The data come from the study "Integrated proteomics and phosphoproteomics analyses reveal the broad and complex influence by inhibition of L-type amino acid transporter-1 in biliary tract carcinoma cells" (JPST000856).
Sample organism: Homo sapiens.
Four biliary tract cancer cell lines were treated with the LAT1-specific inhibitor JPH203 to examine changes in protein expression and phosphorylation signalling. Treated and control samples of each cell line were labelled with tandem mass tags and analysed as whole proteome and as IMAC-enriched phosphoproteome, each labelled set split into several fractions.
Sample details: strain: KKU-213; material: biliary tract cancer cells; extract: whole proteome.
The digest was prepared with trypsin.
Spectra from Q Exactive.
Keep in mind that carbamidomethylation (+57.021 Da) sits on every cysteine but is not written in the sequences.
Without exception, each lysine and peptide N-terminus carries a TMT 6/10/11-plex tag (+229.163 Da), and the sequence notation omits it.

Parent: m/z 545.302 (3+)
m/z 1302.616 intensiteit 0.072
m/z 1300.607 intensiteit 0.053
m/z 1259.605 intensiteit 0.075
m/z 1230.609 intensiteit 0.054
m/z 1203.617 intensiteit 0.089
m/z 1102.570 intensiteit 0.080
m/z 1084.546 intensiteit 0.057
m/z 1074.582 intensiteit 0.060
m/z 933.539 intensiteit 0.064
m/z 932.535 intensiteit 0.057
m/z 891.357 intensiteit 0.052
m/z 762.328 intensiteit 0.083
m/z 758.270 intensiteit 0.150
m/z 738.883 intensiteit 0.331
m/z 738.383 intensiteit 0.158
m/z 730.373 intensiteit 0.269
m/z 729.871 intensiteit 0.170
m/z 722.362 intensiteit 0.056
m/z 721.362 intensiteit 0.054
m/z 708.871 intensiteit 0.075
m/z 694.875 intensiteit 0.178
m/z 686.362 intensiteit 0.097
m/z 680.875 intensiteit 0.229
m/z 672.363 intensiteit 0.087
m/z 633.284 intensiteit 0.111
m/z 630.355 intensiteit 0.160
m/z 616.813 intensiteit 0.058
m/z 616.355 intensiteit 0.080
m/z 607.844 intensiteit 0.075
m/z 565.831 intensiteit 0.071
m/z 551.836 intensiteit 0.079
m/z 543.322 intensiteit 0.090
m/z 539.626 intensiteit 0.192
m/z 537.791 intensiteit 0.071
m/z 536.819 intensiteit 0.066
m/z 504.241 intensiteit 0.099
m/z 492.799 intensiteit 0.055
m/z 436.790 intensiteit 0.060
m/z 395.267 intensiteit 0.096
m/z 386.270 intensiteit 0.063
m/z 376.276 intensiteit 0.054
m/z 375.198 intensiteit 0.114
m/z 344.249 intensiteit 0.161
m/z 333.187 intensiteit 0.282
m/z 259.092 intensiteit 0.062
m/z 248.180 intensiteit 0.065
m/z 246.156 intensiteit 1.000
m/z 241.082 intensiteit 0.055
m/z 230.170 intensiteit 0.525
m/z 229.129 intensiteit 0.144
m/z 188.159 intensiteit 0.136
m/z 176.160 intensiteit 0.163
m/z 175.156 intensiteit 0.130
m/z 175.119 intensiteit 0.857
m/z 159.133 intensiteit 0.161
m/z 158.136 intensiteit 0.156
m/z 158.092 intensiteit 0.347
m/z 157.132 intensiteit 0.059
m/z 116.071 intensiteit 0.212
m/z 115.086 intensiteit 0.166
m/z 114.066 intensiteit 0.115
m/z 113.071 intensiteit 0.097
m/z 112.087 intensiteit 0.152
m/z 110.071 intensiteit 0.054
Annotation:
ion	m/z
y1 +R	175.119
y2 +A	246.156
y3 +E	375.198
y4 +E	504.241
y5 +E	633.284
y6 +E	762.328
b1 +R	386.270
b3++ +KE	436.790
b5++ +EE	565.831
b6++ +E	630.355
b7++ +E	694.875
y1-NH3	158.092
y2-NH3	229.129
y8-H2O	1230.609
b4-NH3++	492.799
b7-NH3++	686.362
precursor-NH3+++	539.626
int(EE-H2O)	241.082
int(EE)	259.092
Imm-R-NH3	112.087
tag ion	230.170
Peptide candidates:
1. RKEEEEEAR: 99%
Modifications: only the fixed ones
Elemental formula: C62[13C]8H118N18[15N]2O24
Intensity explained: 48%
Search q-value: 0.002
Taxon: Homo sapiens